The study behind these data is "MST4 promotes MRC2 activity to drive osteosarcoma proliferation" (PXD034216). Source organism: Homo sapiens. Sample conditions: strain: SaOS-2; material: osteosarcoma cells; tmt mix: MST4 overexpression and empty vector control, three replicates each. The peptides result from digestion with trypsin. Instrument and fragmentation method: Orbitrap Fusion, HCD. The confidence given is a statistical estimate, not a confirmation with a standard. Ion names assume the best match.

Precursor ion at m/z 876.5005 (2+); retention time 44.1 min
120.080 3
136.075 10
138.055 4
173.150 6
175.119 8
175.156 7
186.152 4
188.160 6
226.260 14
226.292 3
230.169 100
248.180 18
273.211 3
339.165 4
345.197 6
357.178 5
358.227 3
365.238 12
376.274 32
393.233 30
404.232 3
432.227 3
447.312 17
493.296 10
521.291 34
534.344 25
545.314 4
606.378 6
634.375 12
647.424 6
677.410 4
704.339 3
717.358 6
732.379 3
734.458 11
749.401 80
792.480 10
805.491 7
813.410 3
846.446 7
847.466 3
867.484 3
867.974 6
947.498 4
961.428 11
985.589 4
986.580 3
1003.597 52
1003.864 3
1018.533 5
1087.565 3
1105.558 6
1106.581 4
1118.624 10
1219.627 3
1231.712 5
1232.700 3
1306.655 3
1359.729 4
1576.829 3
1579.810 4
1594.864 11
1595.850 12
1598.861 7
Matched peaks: y1 +K(tmt) 376.274, y2 +A 447.312, y3 +S 534.344, y4 +I 647.424, y5 +S 734.458, y6 +A 805.491, y8 +PT 1003.597, y9 +D 1118.624, y10 +L 1231.712, b1 +(tmt)-Y 393.233, b2 +Q 521.291, b3 +L 634.375, b4 +D 749.401, b5 +P 846.446, b6 +T 947.498, b7 +A 1018.533, y8-H2O 985.589, b4-NH3 732.379, b8-H2O 1087.565, a1 365.238, a2 493.296, a3 606.378, int. QLD 357.178, imm Y 136.075, cleaved tag 230.169
Possible sequences: {"(tmt)-YQLDPTASISAK(tmt)": 0.99}
Elemental formula: C73[13C]8H132N16[15N]2O24
Calculated monoisotopic mass: 1750.9871 Da
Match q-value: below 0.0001
Source protein: Non-selective voltage-gated ion channel VDAC2 (VDAC2, P45880)
Location: 236-247
Observed mass: 1750.986 Da